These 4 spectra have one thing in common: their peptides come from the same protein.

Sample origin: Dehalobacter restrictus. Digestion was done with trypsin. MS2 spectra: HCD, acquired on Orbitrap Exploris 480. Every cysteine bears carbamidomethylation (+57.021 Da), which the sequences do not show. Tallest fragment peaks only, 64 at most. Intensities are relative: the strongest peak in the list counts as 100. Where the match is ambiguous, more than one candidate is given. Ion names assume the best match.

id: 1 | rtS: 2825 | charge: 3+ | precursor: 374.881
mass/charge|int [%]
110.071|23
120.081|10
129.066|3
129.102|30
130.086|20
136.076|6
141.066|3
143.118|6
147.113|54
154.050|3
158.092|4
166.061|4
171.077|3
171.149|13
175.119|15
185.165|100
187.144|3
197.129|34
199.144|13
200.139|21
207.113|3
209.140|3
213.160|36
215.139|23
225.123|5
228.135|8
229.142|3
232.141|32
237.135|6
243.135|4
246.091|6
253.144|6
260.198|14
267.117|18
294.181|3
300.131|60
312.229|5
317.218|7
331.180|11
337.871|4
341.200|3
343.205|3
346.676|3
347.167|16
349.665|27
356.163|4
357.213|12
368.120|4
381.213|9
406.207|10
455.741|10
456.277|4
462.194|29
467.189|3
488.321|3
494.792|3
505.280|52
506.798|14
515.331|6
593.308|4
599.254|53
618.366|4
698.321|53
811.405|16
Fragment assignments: 175.119 y1 +R, 232.141 y2 +G, 347.167 y3 +D, 462.194 y4 +D, 599.254 y5 +H, 300.131 y5 2+, 698.321 y6 +V, 349.665 y6 2+, 811.405 y7 +I, 406.207 y7 2+, 455.741 y8 2+ +V, 505.280 y9 2+ +V, 213.160 b2 +LV, 312.229 b3 +V, 158.092 y1-NH3, 185.165 a2, 171.149 int. VV-CO, 199.144 int. VV, 209.140 int. VH-CO, 237.135 int. VH, 368.120 int. HDD, 467.189 int. VHDD, 110.071 imm. H
Best hit: LVVIVHDDGR, 0.99

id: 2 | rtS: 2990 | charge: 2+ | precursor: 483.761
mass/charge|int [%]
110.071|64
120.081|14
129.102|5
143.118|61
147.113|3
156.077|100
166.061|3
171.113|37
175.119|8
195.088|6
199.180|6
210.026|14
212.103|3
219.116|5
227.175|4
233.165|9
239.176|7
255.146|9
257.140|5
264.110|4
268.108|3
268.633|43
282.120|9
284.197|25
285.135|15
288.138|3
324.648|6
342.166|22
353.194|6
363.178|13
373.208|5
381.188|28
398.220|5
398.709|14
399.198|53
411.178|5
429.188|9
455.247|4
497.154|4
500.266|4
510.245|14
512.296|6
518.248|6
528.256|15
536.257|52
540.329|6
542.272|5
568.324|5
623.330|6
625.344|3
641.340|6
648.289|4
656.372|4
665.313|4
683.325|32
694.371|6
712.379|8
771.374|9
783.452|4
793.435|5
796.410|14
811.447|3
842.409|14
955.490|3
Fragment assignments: 156.077 y1 +H, 255.146 y2 +V, 399.198 y4 +GS, 536.257 y5 +H, 268.633 y5 2+, 683.325 y6 +F, 342.166 y6 2+, 796.410 y7 +L, 398.709 y7 2+, 455.247 y8 2+ +L, 171.113 b2 +GL, 284.197 b3 +L, 568.324 b5 +FH, 625.344 b6 +G, 712.379 b7 +S, 811.447 b8 +V, 381.188 y4-H2O, 518.248 y5-H2O, 665.313 y6-H2O, 694.371 b7-H2O, 793.435 b8-H2O, 143.118 a2, 540.329 a5, 783.452 a8, 195.088 int. HG, 199.180 int. LL-CO, 227.175 int. LL, 257.140 int. FH-CO, 264.110 int. HGS-H2O, 282.120 int. HGS, 285.135 int. FH, 398.220 int. LFH, 429.188 int. FHGS, 110.071 imm. H, 120.081 imm. F
Best hit: GLLFHGSVH, 0.99

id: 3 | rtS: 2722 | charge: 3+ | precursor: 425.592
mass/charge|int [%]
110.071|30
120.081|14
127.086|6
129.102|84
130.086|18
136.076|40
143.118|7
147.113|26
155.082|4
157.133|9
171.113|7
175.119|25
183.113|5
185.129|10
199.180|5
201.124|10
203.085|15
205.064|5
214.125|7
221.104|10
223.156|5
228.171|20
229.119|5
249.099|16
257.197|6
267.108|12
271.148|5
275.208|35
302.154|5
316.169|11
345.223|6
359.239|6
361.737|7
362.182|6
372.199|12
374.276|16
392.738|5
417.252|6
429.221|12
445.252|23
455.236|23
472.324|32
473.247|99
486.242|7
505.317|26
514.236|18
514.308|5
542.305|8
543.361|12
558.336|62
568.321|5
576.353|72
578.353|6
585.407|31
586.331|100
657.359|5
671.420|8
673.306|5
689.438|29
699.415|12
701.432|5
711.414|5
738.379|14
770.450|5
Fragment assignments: 147.113 y1 +K, 275.208 y2 +K, 374.276 y3 +V, 505.317 y4 +M, 576.353 y5 +A, 689.438 y6 +I, 345.223 y6 2+, 372.199 b4, 473.247 b5 +T, 586.331 b6 +I, 699.415 b7 +I, 770.450 b8 +A, 129.102 y1-H2O, 130.086 y1-NH3, 257.197 y2-H2O, 455.236 b5-H2O, 568.321 b6-H2O, 445.252 a5, 558.336 a6, 671.420 a7, 157.133 int. IA-CO, 185.129 int. IA, 203.085 int. AM, 228.171 int. VK, 302.154 int. AMV, 316.169 int. IAM
Best hit: RTGGTIIAMVKK, 0.99

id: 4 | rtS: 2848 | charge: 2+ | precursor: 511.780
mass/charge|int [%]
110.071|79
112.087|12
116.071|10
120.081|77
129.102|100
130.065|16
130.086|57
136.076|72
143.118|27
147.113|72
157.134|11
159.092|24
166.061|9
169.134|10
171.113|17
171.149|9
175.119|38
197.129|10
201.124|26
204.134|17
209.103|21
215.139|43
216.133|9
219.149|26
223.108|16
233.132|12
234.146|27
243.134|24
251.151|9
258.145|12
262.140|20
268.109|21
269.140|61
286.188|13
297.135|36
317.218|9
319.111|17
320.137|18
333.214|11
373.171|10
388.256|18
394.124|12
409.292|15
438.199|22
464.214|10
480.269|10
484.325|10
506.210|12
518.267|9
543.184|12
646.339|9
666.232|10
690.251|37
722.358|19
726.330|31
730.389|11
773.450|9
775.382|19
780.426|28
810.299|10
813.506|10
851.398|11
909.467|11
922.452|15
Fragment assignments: 147.113 y1 +K, 204.134 y2 +G, 317.218 y3 +I, 388.256 y4 +A, 780.426 y8, 909.467 y9 +E, 243.134 b2 +IE, 129.102 y1-H2O, 130.086 y1-NH3, 215.139 a2, 136.076 imm. Y
Best hit: IETGAYAIGK, 0.99

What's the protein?
Potassium:proton antiporter (GQ588_08725, A0A857DH99).

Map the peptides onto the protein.
LVVIVHDDGR (26-35), IETGAYAIGK (94-103), RTGGTIIAMVKK (113-124), GLLFHGSVH (158-166).

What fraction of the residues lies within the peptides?
41 of its 166 residues (25%).